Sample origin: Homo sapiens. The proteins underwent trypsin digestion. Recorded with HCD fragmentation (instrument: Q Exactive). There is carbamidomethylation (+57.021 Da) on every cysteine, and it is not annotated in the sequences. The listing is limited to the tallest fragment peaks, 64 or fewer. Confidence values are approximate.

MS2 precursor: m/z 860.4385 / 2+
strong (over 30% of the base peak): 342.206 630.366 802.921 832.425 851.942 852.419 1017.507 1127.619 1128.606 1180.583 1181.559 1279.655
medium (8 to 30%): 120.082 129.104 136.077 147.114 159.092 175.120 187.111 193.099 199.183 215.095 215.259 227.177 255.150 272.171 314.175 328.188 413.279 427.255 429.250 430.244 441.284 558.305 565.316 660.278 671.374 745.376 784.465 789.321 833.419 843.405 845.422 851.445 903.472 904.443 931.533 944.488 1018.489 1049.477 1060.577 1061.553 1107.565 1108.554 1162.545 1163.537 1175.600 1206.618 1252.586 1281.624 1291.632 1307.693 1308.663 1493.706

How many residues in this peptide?
Number of residues: 14.

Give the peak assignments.
175.12 y(1) | 272.17 y(2) | 430.24 y(4) | 558.31 y(5) | 671.37 y(6) | 784.47 y(7) | 931.53 y(8) | 1060.58 y(9) | 1175.60 y(10) | 802.92 y(13)(2+) | 660.28 b(5) | 789.32 b(6) | 1049.48 b(8) | 1162.55 b(9) | 120.08 immonium F | 159.09 immonium W

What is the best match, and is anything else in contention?
* DSWRDEFLIQASPR: secure

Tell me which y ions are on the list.
y1, y2, y4, y5, y6, y7, y8, y9, y10 and y13.

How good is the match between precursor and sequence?
The error is +14.4 ppm, given a calculated m/z of 860.4261.

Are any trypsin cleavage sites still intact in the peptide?
1: after R4.